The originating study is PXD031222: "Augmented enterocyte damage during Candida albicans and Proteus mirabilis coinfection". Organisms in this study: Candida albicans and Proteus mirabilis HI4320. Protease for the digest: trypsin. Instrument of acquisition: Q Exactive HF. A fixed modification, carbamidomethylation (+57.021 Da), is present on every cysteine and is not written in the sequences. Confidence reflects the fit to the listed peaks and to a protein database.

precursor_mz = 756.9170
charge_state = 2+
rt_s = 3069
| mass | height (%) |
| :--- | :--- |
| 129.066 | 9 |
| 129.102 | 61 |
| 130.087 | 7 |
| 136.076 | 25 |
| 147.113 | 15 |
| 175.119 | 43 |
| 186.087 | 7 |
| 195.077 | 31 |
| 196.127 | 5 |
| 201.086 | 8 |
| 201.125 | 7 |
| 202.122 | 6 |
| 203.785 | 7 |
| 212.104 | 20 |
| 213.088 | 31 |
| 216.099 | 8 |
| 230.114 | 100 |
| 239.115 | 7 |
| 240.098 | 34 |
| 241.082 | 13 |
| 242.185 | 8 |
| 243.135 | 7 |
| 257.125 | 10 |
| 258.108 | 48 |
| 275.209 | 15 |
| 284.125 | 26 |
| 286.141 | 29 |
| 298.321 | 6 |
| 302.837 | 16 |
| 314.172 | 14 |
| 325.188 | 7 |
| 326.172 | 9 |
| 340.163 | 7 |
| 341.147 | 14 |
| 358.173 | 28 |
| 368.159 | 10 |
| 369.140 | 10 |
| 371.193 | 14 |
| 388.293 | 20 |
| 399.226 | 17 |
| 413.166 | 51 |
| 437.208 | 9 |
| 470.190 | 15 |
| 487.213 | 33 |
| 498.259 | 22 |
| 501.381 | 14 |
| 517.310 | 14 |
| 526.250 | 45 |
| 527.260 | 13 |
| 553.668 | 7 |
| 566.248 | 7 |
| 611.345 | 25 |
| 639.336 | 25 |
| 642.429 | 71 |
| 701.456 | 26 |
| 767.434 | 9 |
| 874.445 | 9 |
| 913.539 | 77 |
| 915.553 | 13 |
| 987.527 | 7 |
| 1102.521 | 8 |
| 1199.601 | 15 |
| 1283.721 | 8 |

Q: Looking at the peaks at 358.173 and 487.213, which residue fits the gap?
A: The gap amounts to 129.040; the matching residue is glutamate (E) at residue mass 129.043.

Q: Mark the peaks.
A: [(129.102, "y1-H2O"), (130.087, "y1-NH3"), (147.113, "y1"), (202.122, "a2"), (212.104, "b2-H2O"), (213.088, "b2-NH3"), (230.114, "b2"), (275.209, "y2"), (284.125, "internal PDA"), (314.172, "internal AEL"), (326.172, "internal IPD"), (340.163, "b3-H2O"), (341.147, "b3-NH3"), (358.173, "b3"), (371.193, "internal QEI"), (388.293, "y3"), (413.166, "internal PDAE"), (470.190, "b4-NH3"), (487.213, "b4"), (501.381, "y4"), (526.250, "internal PDAEL"), (639.336, "internal PDAELL"), (701.456, "y6"), (913.539, "y8"), (1283.721, "y11")]

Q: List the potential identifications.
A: TQQEIPDAELLKK, 0.99

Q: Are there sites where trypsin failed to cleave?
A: 1 found, after K12.

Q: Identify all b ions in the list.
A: b2, b3 and b4.

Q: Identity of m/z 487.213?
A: The identity of the m/z 487.213 peak is b4: the first 4 residues (TQQE), charge 1+.

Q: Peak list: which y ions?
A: y1, y2, y3, y4, y6, y8 and y11.